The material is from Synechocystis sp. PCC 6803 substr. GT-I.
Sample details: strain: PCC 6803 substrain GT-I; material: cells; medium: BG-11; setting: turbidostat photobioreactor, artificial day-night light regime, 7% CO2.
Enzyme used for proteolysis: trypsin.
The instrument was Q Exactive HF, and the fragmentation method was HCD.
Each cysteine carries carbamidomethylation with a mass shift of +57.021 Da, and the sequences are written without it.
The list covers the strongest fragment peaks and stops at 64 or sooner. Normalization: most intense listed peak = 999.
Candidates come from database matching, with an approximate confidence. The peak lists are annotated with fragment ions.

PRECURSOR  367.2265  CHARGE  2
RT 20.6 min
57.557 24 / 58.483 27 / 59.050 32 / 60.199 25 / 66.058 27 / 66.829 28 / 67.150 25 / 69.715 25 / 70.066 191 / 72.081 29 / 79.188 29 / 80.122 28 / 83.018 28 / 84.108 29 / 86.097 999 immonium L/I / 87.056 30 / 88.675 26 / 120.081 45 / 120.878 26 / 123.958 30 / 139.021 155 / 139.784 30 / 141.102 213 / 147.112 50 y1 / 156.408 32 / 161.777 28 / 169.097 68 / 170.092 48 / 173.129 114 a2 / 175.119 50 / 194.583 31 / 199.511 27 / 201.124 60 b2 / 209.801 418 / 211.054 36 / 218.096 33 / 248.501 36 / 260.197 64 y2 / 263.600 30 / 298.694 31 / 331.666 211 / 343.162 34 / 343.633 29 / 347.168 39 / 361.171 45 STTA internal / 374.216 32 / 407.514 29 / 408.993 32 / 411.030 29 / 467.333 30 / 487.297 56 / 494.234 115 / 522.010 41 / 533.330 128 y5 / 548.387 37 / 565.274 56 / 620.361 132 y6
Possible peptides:
#1 LSTTAIK (80%)
Measured neutral mass: 732.438 Da